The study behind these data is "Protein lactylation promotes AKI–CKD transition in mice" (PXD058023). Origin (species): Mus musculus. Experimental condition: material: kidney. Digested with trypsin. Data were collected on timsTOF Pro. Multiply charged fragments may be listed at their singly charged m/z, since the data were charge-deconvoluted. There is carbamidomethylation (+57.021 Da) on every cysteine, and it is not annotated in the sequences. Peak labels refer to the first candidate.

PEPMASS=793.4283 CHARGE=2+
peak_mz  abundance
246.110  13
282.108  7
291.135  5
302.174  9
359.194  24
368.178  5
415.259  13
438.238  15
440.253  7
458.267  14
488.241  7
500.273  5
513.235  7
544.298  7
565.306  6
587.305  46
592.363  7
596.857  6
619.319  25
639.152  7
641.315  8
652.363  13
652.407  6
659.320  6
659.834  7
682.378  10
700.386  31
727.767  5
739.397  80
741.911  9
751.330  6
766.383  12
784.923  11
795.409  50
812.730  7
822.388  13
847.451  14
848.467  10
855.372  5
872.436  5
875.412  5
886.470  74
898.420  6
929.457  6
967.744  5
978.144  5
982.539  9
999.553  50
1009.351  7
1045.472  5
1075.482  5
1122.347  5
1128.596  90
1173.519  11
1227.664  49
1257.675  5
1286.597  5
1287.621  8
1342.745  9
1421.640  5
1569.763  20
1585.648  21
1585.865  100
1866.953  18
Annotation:
b3 246.110
internal SK[+86.0368] 302.174
b4 359.194
y3 438.238
b5-H2O 440.253
b5 458.267
y7++ 500.273
b6 587.305
y4 652.363
b7-H2O 682.378
b7 700.386
y5 739.397
parent-NH3++ 784.923
b8 847.451
y6 886.470
y7-NH3 982.539
y7 999.553
y8 1128.596
y9 1227.664
Possible sequences: {"SSAIVEIFSK[+86.0368]YQK": "90%"}
Mods: hydroxyisobutyrylation on K10 | Formula: C73H116N16O23 | Monoisotopic mass: 1584.8399 Da | Share of listed intensity explained: 53% | Bond coverage: 8 of 12 | Taxon: Mus musculus | Precursor neutral mass: 1584.842 Da